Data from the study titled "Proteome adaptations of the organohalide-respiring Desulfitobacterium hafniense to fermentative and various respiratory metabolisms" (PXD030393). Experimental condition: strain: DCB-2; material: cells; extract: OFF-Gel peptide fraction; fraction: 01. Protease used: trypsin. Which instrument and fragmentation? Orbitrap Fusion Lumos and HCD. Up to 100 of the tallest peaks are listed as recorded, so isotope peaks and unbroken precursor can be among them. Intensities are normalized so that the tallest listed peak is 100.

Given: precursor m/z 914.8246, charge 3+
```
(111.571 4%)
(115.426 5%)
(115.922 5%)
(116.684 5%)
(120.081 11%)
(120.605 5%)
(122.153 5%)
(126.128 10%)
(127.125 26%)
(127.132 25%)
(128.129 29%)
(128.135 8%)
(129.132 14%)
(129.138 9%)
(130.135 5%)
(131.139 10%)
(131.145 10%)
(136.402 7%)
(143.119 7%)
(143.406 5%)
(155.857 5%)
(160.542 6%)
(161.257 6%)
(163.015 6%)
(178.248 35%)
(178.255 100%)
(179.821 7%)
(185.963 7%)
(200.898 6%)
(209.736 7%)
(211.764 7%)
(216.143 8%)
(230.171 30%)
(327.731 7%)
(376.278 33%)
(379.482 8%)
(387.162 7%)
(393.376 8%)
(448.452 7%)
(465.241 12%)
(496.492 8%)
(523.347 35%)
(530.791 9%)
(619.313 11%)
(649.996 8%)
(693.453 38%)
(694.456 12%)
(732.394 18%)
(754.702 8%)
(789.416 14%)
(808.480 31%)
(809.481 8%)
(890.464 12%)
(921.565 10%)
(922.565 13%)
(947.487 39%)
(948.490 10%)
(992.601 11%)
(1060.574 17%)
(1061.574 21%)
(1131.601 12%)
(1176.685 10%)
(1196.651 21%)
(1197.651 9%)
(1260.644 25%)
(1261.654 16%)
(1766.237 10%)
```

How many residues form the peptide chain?
Number of residues: 21.

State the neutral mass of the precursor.
Evaluating 3 × (m/z − 1.00728) gives 2741.452 Da.

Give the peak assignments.
120.08: imm. F, 126.13: reporter ion, 127.13: reporter ion, 127.13: reporter ion, 128.13: reporter ion, 128.14: reporter ion, 129.13: reporter ion, 129.14: reporter ion, 130.14: reporter ion, 131.14: reporter ion, 131.15: reporter ion, 230.17: intact tag, 376.28: y(1), 523.35: y(2), 619.31: b(3), 693.45: y(4), 694.46: y(4) isotope, 732.39: b(4), 789.42: b(5), 808.48: y(5), 809.48: y(5) isotope, 890.46: b(6), 921.57: y(6), 947.49: b(7), 948.49: b(7) isotope, 992.60: y(7), 1060.57: b(8), 1061.57: b(8) isotope, 1131.60: b(9), 1176.69: y(9)-CH4SO, 1196.65: b(10)-CH4SO, 1197.65: b(10)-CH4SO isotope, 1260.64: b(10), 1261.65: b(10) isotope

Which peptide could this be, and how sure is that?
[TMT6plex]-QM[Oxidation]NLGTGIAEIEM[Oxidation]TAIDGLFK[TMT6plex], confident